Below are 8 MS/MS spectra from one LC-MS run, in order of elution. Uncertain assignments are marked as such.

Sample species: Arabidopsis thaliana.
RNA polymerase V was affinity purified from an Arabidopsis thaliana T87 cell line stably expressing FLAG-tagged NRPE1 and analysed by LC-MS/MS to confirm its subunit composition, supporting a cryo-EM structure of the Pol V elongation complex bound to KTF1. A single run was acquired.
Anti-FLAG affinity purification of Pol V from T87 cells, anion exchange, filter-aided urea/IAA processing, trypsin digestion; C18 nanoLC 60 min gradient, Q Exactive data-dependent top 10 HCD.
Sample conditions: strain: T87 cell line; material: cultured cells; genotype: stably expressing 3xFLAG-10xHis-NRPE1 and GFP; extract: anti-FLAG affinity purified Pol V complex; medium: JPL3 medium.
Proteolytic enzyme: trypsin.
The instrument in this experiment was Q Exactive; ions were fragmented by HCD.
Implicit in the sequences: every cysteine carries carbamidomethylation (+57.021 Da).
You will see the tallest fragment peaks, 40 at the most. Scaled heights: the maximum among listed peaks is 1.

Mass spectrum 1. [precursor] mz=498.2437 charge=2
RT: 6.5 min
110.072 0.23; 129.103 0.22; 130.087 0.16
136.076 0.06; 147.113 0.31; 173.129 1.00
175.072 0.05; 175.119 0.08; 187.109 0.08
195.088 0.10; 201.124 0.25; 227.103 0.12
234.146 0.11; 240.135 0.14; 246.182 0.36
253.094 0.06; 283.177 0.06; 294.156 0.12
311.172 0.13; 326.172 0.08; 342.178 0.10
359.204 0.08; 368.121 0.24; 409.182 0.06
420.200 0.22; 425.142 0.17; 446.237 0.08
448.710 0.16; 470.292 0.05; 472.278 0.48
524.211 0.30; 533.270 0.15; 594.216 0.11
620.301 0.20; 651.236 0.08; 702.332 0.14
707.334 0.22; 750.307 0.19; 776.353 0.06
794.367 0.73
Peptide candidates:
#1 SLSSSSSPSR isolated at M+1 [90%]
Chemical formula: C38H67N13O18; Calculated monoisotopic mass: 993.4727 Da; Cleavages seen: 7 of 9
Assigned peaks:
173.129: a2
175.119: y1
201.124: b2
342.178: y3-NH3
359.204: y3
446.237: y4
533.270: y5
620.301: y6
707.334: y7
776.353: y8-H2O
794.367: y8

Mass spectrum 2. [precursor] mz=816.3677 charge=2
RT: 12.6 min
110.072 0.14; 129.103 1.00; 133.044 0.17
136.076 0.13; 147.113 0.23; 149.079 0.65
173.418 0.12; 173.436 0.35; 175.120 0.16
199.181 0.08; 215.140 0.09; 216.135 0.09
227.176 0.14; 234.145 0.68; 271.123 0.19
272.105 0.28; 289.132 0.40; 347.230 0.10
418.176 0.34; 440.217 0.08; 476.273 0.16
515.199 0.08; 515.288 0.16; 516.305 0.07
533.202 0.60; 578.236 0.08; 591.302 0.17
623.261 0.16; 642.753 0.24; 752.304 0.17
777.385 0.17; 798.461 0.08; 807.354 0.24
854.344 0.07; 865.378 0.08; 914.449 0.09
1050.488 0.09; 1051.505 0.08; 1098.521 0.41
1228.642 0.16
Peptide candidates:
#1 CKEDPSHWDEISK isolated at M+1 [99%]
Chemical formula: C69H103N19O25S; Calculated monoisotopic mass: 1629.7093 Da; Cleavages seen: 10 of 12; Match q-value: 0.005
Assigned peaks:
110.072: imm. H
129.103: y1-H2O
133.044: a1
147.113: y1
216.135: y2-H2O
234.145: y2
271.123: b2-H2O
272.105: b2-NH3
289.132: b2
347.230: y3
418.176: b3
476.273: y4
515.199: b4-H2O
533.202: b4
578.236: b9²⁺
591.302: y5
623.261: PSHWD internal
642.753: b10²⁺
752.304: PSHWDE internal
777.385: y6
807.354: precursor-NH3²⁺
854.344: b7
914.449: y7
1098.521: y9

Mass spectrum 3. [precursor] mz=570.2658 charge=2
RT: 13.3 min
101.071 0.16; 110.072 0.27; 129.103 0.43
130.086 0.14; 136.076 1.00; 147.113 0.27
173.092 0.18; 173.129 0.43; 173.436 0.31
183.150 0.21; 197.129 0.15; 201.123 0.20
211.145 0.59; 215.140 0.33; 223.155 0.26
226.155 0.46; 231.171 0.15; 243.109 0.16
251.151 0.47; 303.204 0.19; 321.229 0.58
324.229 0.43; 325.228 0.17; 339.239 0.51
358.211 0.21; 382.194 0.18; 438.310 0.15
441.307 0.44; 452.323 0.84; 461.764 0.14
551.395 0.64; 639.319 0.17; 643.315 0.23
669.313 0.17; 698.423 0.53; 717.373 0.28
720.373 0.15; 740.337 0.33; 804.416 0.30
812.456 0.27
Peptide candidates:
#1 GDYSAEDVGVK [80%]
Assigned peaks:
129.103: y1-H2O
130.086: y1-NH3
136.076: imm. Y
147.113: y1
303.204: y3
717.373: y7
804.416: y8

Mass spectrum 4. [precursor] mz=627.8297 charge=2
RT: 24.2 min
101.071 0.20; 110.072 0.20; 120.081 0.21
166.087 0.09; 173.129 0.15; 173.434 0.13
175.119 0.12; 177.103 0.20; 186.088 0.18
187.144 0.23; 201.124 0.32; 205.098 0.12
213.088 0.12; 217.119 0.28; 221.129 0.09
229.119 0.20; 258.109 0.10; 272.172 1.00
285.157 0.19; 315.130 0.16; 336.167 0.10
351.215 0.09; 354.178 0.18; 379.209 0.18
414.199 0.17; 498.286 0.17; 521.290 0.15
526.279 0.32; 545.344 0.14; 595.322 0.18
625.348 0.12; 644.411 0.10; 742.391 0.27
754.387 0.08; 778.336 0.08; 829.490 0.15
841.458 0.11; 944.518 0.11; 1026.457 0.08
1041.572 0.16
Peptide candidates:
#1 VGQEVFGALHPT [99%]
Chemical formula: C57H87N15O17; Calculated monoisotopic mass: 1253.6404 Da; Cleavages seen: 6 of 11; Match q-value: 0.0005
Assigned peaks:
101.071: imm. Q
110.072: imm. H
120.081: imm. F
217.119: y2
285.157: b3
315.130: GQE internal
336.167: y3-H2O
354.178: y3
379.209: GALH internal
414.199: b4
595.322: y6
742.391: y7
841.458: y8

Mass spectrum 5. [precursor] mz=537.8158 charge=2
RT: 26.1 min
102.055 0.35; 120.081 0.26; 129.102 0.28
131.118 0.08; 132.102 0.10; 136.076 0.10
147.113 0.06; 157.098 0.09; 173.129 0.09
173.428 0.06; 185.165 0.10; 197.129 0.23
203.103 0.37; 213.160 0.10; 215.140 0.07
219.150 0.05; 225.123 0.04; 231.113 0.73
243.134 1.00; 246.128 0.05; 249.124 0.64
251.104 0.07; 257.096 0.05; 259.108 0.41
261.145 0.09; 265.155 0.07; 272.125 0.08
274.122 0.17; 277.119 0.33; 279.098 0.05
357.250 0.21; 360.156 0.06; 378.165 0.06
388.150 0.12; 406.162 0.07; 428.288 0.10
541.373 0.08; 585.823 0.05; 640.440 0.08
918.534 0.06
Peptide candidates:
#1 GVDYVIAPLK [95%]
Chemical formula: C51H83N11O14; Calculated monoisotopic mass: 1073.6121 Da; Cleavages seen: 7 of 9; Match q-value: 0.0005
Assigned peaks:
129.102: a2
136.076: imm. Y
147.113: y1
157.098: b2
272.125: b3
357.250: y3
428.288: y4
541.373: y5
640.440: y6
918.534: y8

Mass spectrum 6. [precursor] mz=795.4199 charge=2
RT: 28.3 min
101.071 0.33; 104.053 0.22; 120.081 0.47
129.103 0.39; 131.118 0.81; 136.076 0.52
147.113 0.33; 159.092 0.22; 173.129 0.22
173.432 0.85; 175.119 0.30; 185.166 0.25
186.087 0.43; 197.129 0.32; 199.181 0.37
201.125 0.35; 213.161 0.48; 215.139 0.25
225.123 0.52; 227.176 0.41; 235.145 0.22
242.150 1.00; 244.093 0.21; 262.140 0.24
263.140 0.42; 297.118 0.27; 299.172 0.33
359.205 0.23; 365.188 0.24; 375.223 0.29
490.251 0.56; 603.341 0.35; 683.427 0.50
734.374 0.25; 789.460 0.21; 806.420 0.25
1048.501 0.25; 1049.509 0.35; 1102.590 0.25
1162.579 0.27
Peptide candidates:
#1 LQGQIDQAMIDLDK isolated at M+2 [90%]
Chemical formula: C67H114N18O24S; Calculated monoisotopic mass: 1586.7974 Da; Cleavages seen: 9 of 13
Assigned peaks:
101.071: imm. Q
104.053: imm. M
129.103: y1-H2O
147.113: y1
225.123: b2-NH3
242.150: b2
262.140: y2
299.172: b3
375.223: y3
490.251: y4
603.341: y5
734.374: y6
1048.501: y9
1049.509: y9+i

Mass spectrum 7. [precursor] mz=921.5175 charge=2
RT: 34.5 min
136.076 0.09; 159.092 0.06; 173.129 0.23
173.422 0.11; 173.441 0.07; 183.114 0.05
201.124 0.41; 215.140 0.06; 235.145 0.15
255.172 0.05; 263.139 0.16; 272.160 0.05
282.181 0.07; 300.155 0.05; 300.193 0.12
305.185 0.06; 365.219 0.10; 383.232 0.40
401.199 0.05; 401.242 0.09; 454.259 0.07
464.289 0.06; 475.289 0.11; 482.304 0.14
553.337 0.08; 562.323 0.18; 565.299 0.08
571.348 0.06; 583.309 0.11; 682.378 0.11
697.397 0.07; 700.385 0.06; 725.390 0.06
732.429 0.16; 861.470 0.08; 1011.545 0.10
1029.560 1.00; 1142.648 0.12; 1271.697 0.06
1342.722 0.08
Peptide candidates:
#1 SLVTVAEIPAEGLSGLGTK [99%]
Chemical formula: C81H140N20O28; Calculated monoisotopic mass: 1841.0146 Da; Cleavages seen: 12 of 18; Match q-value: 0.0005
Assigned peaks:
173.129: a2
183.114: b2-H2O
201.124: b2
272.160: TVA internal
282.181: b3-H2O
300.155: VAE internal
300.193: b3
305.185: y3
383.232: b4-H2O
401.242: b4
475.289: y5
482.304: b5-H2O
553.337: b6-H2O
562.323: y6
571.348: b6
682.378: b7-H2O
700.385: b7
732.429: y8
861.470: y9
1011.545: y11-H2O
1029.560: y11
1142.648: y12
1271.697: y13
1342.722: y14

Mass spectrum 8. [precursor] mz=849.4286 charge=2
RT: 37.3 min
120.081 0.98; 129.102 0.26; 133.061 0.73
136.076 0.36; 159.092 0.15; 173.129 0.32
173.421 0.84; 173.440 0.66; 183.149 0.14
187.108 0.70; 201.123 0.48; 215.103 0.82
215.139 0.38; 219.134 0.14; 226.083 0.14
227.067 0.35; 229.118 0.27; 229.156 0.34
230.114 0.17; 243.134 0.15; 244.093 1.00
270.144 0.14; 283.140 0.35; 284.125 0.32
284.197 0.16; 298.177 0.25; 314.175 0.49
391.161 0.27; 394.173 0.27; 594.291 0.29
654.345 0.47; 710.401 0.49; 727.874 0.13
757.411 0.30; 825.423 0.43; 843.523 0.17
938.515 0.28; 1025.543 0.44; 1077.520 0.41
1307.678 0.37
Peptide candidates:
#1 DQFPGQSIDFFGALR [90%]
Chemical formula: C78H112N20O23; Calculated monoisotopic mass: 1696.8209 Da; Cleavages seen: 6 of 14; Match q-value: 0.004
Assigned peaks:
120.081: imm. F
226.083: b2-H2O
227.067: b2-NH3
244.093: b2
283.140: PGQ internal
391.161: b3
654.345: y12²⁺
710.401: y6
727.874: y13²⁺
825.423: y7
938.515: y8
1025.543: y9
1307.678: y12